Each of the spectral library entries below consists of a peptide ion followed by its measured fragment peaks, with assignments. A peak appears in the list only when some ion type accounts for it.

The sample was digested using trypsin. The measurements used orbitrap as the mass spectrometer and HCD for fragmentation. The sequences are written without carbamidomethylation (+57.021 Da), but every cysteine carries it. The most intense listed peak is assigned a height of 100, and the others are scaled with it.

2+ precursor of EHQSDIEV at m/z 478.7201
	(118.0863;100) y1
	(102.0553;75) a1
	(597.2262;56) b5
	(229.1177;51) y2-H2O
	(267.1076;47) b2
	(579.2179;40) b5-H2O
	(395.1656;27) b3
	(110.0715;27) immonium H
	(249.0985;16) b2-H2O
	(377.1564;14) b3-H2O
	(101.0712;7) immonium Q
	(839.3486;6) b7
	(482.1963;5) b4
	(378.1433;5) b3-NH3
Assignment confidence: high, 99%